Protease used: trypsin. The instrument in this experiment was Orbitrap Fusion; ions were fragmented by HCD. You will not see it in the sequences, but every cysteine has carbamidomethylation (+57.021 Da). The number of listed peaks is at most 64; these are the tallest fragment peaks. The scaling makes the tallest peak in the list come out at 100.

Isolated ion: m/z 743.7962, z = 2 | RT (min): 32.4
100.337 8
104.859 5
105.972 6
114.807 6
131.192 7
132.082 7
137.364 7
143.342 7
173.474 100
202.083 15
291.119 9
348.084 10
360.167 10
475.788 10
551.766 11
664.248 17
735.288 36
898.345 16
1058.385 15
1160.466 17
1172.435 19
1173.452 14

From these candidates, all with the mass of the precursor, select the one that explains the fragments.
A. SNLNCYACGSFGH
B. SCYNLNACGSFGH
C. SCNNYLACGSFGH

A
Matches (b and y ions) = 7 for A, 3 for B and 3 for C.

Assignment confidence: confident
Fragment matches:
ion	m/z
y(7)	735.288
y(10)	1172.435
y(6)	664.248
y(8)	898.345
b(2)	202.083
y(9)	1058.385
y(3)	360.167